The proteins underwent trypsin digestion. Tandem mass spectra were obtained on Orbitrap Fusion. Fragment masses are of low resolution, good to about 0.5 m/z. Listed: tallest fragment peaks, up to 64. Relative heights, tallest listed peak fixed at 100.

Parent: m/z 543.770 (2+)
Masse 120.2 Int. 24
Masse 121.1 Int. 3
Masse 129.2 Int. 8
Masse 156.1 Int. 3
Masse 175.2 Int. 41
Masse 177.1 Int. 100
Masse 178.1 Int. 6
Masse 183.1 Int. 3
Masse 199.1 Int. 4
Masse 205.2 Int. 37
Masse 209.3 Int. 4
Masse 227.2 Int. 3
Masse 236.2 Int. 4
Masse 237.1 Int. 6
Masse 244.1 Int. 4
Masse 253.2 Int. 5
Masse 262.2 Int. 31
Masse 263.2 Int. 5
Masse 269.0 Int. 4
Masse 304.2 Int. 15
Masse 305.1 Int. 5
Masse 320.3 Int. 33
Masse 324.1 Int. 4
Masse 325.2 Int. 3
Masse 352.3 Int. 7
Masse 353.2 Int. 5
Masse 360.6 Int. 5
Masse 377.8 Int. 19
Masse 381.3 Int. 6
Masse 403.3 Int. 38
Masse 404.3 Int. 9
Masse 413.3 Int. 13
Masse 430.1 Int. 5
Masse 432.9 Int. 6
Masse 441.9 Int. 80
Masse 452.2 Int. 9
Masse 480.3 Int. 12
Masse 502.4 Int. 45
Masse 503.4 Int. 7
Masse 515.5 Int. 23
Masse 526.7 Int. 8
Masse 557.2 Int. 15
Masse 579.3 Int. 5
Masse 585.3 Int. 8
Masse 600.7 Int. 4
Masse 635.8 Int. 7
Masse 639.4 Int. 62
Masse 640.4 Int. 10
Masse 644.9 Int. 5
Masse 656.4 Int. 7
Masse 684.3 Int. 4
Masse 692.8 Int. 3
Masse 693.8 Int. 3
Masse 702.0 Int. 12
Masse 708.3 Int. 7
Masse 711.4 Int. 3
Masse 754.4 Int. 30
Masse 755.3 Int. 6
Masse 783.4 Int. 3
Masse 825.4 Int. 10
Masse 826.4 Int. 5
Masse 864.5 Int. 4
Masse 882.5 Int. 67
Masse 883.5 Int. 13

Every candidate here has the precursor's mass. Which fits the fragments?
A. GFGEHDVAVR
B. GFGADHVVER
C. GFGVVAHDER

The answer is B. Matches among the b and y ions: 8 for A, 18 for B and 10 for C.

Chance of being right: 0.99
Ions assigned:
imm(F) 120.2
y1 175.2
a2 177.1
b2 205.2
b3-H2O 244.1
b3 262.2
y2 304.2
y5++ 320.3
y6++ 377.8
y3 403.3
y3 M+1 404.3
y7++ 413.3
b5-H2O 430.1
y8++ 441.9
y4 502.4
y4 M+1 503.4
y9++ 515.5
a6 557.2
b6 585.3
y5 639.4
y5 M+1 640.4
a7 656.4
b7 684.3
y6 754.4
y6 M+1 755.3
b8 783.4
y7 825.4
y7 M+1 826.4
y8-H2O 864.5
y8 882.5
y8 M+1 883.5